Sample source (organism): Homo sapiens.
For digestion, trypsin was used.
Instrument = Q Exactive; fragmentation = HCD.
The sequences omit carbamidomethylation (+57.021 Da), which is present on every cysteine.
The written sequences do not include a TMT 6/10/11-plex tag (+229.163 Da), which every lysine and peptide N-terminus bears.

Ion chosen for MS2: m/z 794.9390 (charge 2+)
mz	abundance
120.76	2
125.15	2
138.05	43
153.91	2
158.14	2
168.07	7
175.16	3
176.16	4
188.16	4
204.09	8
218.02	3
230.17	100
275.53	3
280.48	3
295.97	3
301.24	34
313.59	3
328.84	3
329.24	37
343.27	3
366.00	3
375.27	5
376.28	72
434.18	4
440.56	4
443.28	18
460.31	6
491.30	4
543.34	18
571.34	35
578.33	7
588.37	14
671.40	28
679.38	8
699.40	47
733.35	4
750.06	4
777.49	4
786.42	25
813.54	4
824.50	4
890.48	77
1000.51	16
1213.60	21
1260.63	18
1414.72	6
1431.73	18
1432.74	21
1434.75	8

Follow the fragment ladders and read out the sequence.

The 2+ precursor ion, m/z 794.9390, has neutral mass 1587.863 Da.

The y-ion series, read from the C-terminus, with a start of 19.018 (water plus a proton):
y1 376.28: +357.26 = K(+229.16)
y2 491.30: +115.02 = D
y3 578.33: +87.03 = S
y4 679.38: +101.05 = T
y6 890.48: +211.10 = a gap (could be N + P, in either order)
y? 1260.63: +370.15 = a gap, left open
Remaining mass between the last y ion and MH+: 328.24 = V with the terminal +229.16

b series read N-terminus first; origin at a proton (1.007):
b1 329.24: +328.23 = V with the terminal +229.16
b2 443.28: +114.04 = N
b3 571.34: +128.06 = Q
b4 699.40: +128.06 = Q
b? 1213.60: +514.20 = a gap, left open
From the last b ion to the whole peptide (MH+, less water): 357.26 = K(+229.16)

Combined: VNQQ[211.10]TSDK. These steps give only the mass of each gap.

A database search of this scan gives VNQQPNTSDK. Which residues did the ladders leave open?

PN weighs 211.096, for the gap of 211.10.
Calculated mass 1587.862 Da; observed 1587.863 Da.

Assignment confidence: secure
Fragment ions:
230.17,tag ion
301.24,a1
329.24,b1
376.28,y1
443.28,b2
491.30,y2
543.34,a3
571.34,b3
578.33,y3
671.40,a4
679.38,y4
699.40,b4
786.42,prec-NH3^2+
890.48,y6
1213.60,b9
1260.63,y9